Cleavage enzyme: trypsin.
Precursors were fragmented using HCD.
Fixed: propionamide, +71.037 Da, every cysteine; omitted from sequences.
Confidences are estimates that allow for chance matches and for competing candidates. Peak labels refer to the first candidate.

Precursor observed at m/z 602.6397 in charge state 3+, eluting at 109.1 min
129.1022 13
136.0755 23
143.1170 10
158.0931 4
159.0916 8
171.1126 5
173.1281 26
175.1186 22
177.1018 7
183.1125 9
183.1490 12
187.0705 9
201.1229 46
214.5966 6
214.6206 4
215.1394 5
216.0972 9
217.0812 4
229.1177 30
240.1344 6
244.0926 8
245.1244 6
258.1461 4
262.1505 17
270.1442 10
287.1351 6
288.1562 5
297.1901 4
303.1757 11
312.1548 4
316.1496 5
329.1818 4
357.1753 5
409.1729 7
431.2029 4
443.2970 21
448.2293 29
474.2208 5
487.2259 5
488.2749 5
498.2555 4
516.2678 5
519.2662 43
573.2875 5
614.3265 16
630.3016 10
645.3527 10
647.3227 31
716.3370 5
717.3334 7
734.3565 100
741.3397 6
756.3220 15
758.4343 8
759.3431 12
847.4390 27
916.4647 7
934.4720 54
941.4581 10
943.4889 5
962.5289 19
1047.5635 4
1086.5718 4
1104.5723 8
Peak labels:
175.12	y1
262.15	y2
448.23	y3
519.27	y4
647.32	y5
734.36	y6
847.44	y7
934.47	y8
1047.56	y9
1104.57	y10
229.12	b2
316.15	b3
516.27	b5
573.29	b6
759.34	b8
158.09	y1-NH3
245.12	y2-NH3
431.20	y3-NH3
630.30	y5-NH3
717.33	y6-NH3
916.46	y8-H2O
1086.57	y10-H2O
498.26	b5-H2O
741.34	b8-H2O
941.46	b10-H2O
201.12	a2
288.16	a3
143.12	internal-LG-CO
171.11	internal-LG
187.07	internal-GE
216.10	internal-SQ
217.08	internal-ES
240.13	internal-SLG-H2O
244.09	internal-GEG
258.15	internal-SLG
287.14	internal-SQA
329.18	internal-LSQ
357.18	internal-LGEG
159.09	imm(W)
Proposed peptides:
- VESSLGEGLSLSQAWSR	very strong
Modifications: none; Molecular formula: C77H124N22O28; Monoisotopic mass: 1804.8955 Da; Error: +1.0 ppm; Intensity explained: 70%; Backbone bonds with an ion: 14 of 16; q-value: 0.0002; Stretches of unproven order: V1-E2, S4-L5